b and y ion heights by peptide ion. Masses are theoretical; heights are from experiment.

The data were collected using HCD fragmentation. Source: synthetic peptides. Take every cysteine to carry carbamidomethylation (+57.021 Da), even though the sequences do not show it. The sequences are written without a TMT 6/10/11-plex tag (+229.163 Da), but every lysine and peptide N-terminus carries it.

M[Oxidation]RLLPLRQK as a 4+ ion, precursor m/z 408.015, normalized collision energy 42
267.157   7 <b(2)^2>, 290.862   3 <y(5)^3>, 323.699   7 <b(3)^2>, 330.721   4 <y(3)^2>, 366.252   12 <y(7)^3>, 376.276   67 <y(1)>, 380.241   20 <b(4)^2>, 387.263   13 <y(4)^2>
418.285   13 <y(8)^3>, 435.790   100 <y(5)^2>, 485.309   7 <b(6)^2>, 492.332   21 <y(6)^2>, 504.334   35 <y(2)>, 548.874   11 <y(7)^2>, 627.389   6 <b(8)^2>, 660.435   6 <y(3)>

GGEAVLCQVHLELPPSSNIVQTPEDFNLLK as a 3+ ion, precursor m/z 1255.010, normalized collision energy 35
287.192   1 <b(1)>, 376.276   31 <y(1)>, 473.256   7 <b(3)>, 489.360   14 <y(2)>, 544.293   9 <b(4)>, 602.444   9 <y(3)>, 602.842   2 <y(8)^2>, 640.835   71 <b(10)^2>
643.361   27 <b(5)>, 697.377   36 <b(11)^2>, 716.487   9 <y(4)>, 756.445   28 <b(6)>, 761.898   100 <b(12)^2>, 818.440   34 <b(13)^2>, 863.555   22 <y(5)>, 866.966   5 <b(14)^2>
916.476   11 <b(7)>, 978.582   8 <y(6)>, 1002.525   1 <b(17)^2>, 1044.535   39 <b(8)>, 1059.546   9 <b(18)^2>, 1064.578   32 <y(17)^2>, 1107.625   4 <y(7)>, 1116.088   7 <b(19)^2>
1143.603   63 <b(9)>, 1165.622   5 <b(20)^2>, 1204.677   66 <y(8)>, 1229.652   3 <b(21)^2>, 1280.662   19 <b(10)>, 1305.725   23 <y(9)>, 1393.746   11 <b(11)>, 1433.784   14 <y(10)>
1522.789   32 <b(12)>, 1532.852   15 <y(11)>, 1635.873   29 <b(13)>, 1645.936   3 <y(12)>, 1759.979   2 <y(13)>, 1847.011   2 <y(14)>

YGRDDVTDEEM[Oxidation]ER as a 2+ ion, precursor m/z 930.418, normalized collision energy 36
175.119   66 <y(1)>, 304.162   14 <y(2)>, 393.234   10 <b(1)>, 450.255   5 <b(2)>, 576.280   31 <b(8)^2>, 580.240   5 <y(4)>, 606.356   14 <b(3)>, 640.801   7 <b(9)^2>
705.323   21 <b(10)^2>, 709.282   28 <y(5)>, 721.383   30 <b(4)>, 836.410   56 <b(5)>, 1024.425   9 <y(8)>, 1151.553   100 <b(8)>, 1280.596   15 <b(9)>, 1409.638   19 <b(10)>

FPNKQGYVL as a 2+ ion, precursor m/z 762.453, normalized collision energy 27
231.170   2 <y(2)>, 377.239   56 <b(1)>, 473.300   6 <b(4)^2>, 537.329   16 <b(5)^2>, 565.840   9 <b(6)^2>, 574.337   15 <y(8)^2>, 579.314   1 <y(5)>, 588.334   2 <b(3)>
647.371   57 <b(7)^2>, 696.906   100 <b(8)^2>, 936.572   1 <y(6)>, 945.592   1 <b(4)>, 1147.667   38 <y(8)>

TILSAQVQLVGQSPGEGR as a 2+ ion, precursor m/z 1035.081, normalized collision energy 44
175.119   20 <y(1)>, 232.140   27 <y(2)>, 331.218   100 <b(1)>, 444.302   52 <b(2)>, 515.257   25 <y(5)>, 557.386   32 <b(3)>, 602.289   6 <y(6)>, 644.418   24 <b(4)>
715.455   15 <b(5)>, 730.348   2 <y(7)>, 787.369   8 <y(8)>, 843.514   25 <b(6)>, 886.438   4 <y(9)>, 942.582   7 <b(7)>, 999.522   3 <y(10)>, 1070.641   5 <b(8)>
1127.580   2 <y(11)>, 1226.649   2 <y(12)>

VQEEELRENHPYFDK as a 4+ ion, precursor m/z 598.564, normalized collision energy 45
246.155   2 <y(2)^2>, 329.239   31 <b(1)>, 376.276   100 <y(1)>, 449.747   2 <y(5)^2>, 457.297   22 <b(2)>, 491.303   56 <y(2)>, 557.309   15 <b(7)^2>, 586.340   21 <b(3)>
621.830   14 <b(8)^2>, 638.371   90 <y(3)>, 678.852   57 <b(9)^2>, 715.382   23 <b(4)>, 717.870   3 <y(9)^2>, 747.381   13 <b(10)^2>, 774.412   1 <y(10)^2>, 801.434   45 <y(4)>
844.425   34 <b(5)>, 898.487   11 <y(5)>, 903.455   1 <y(12)^2>, 957.509   10 <b(6)>, 1242.653   1 <b(8)>, 1356.696   5 <b(9)>

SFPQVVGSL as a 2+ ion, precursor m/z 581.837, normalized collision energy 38
132.102   14 <y(1)>, 219.134   19 <y(2)>, 276.155   5 <y(3)>, 317.202   8 <b(1)>, 464.271   62 <b(2)>, 561.323   3 <b(3)>, 689.382   100 <b(4)>, 788.450   50 <b(5)>
887.519   8 <b(6)>, 944.540   5 <b(7)>